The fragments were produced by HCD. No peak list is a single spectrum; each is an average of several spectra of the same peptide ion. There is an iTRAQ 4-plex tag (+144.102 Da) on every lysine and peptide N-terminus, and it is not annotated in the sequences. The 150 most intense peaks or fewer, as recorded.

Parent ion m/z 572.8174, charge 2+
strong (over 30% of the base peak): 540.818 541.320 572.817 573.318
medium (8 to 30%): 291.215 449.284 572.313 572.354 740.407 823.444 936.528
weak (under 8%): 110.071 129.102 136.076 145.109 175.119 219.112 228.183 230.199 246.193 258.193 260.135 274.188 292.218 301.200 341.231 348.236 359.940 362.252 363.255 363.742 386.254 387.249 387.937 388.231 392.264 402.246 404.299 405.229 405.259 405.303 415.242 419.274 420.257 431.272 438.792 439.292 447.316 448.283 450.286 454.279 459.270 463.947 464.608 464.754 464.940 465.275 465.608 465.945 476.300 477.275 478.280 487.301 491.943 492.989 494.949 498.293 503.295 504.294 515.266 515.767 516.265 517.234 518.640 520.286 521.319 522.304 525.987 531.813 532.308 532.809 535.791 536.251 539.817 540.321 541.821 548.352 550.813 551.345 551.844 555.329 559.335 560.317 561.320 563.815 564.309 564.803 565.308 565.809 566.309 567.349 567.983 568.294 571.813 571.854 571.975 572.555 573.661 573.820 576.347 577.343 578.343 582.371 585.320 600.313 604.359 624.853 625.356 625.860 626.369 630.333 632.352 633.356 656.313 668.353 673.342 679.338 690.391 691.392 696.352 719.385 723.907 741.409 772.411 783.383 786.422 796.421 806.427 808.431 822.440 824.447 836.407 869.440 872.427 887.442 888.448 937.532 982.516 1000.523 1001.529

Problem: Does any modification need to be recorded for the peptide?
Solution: Yes. On the peptide: oxidation on M2.

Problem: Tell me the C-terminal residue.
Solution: K, that is, lysine.

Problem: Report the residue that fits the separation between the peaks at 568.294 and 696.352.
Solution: The gap is 128.058, which matches glutamine (Q), residue mass 128.059.

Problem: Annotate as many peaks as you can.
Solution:
291.215	y1+
362.252	y2+
449.284	y3+
577.343	y4+
740.407	y5+
887.442	y6+
258.193	b1+
405.229	b2+
568.294	b3+
696.352	b4+
783.383	b5+
274.188	y1-NH3+
431.272	y3-H2O+
559.335	y4-H2O+
560.317	y4-NH3+
823.444	y6-CH4SO+
869.440	y6-H2O+
341.231	b2-CH4SO+
504.294	b3-CH4SO+
632.352	b4-CH4SO+
719.385	b5-CH4SO+
836.407	b6-H2O+
230.199	a1+
668.353	a4+
540.818	precursor-CH4SO++
563.815	precursor-H2O++
564.309	precursor-NH3++
572.817	precursor++
136.076	immonium Y
145.109	tag ion
292.218	y1+ 13C
363.255	y2+ 13C
450.286	y3+ 13C
541.320	precursor-CH4SO++ 13C
541.821	precursor-CH4SO++ 13C2
561.320	y4-NH3+ 13C
564.803	precursor-NH3++ 13C
573.318	precursor++ 13C
573.820	precursor++ 13C2
578.343	y4+ 13C
633.356	b4-CH4SO+ 13C
741.409	y5+ 13C
824.447	y6-CH4SO+ 13C
888.448	y6+ 13C

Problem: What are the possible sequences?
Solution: IM(+15.99)YQSAK 99%

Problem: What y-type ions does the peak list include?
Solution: y1, y2, y3, y4, y5 and y6.